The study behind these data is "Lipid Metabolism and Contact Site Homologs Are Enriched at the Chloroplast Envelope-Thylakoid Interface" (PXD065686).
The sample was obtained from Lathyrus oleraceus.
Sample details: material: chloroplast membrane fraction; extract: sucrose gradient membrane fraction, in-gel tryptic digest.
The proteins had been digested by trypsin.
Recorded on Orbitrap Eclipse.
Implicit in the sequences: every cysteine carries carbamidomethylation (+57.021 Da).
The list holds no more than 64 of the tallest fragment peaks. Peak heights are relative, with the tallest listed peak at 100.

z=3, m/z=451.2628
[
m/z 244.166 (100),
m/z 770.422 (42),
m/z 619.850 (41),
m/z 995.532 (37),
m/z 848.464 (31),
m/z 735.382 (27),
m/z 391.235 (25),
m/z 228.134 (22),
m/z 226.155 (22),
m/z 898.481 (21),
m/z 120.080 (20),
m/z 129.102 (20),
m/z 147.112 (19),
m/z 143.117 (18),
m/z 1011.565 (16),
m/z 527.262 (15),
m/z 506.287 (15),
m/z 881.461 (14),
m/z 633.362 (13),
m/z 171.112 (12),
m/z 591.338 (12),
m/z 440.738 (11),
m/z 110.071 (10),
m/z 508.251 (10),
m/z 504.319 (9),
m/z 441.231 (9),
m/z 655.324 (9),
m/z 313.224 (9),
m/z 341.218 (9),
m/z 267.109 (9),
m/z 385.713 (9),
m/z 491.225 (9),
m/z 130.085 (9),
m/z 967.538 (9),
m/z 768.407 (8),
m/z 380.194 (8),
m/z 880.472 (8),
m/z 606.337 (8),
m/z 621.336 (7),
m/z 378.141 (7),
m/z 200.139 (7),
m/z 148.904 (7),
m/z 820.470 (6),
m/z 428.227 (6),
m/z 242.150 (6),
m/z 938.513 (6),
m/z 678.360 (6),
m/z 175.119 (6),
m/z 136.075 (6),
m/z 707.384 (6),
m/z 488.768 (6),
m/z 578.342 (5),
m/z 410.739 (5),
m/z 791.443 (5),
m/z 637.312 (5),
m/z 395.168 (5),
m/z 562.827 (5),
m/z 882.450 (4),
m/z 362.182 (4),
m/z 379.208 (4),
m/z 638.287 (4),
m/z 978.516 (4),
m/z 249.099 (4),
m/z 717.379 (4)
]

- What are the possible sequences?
    LGGLLQHEIFPK [high, 99%]

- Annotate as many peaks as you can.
  110.071,immonium H
120.080,immonium F
129.102,y1-H2O
130.085,y1-NH3
143.117,a2
147.112,y1
171.112,b2
200.139,a3
226.155,y2-H2O
228.134,b3
242.150,int(LQ)
244.166,y2
249.099,int(HE-H2O)
267.109,int(HE)
313.224,a4
341.218,b4
362.182,int(HEI-H2O)
379.208,int(LQH)
380.194,int(HEI)
385.713,y6²⁺
391.235,y3
395.168,int(QHE)
440.738,y7-H2O²⁺
441.231,y7-NH3²⁺
504.319,y4
506.287,y8²⁺
508.251,int(LQHE)
527.262,int(HEIF)
562.827,y9²⁺
591.338,y10²⁺
619.850,y11²⁺
633.362,y5
770.422,y6
820.470,a8
848.464,b8
880.472,y7-H2O
881.461,y7-NH3
898.481,y7
1011.565,y8

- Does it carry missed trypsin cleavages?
  There are none.

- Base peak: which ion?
  The identity of the m/z 244.166 peak is y2: the last 2 residues (PK), charge 1+.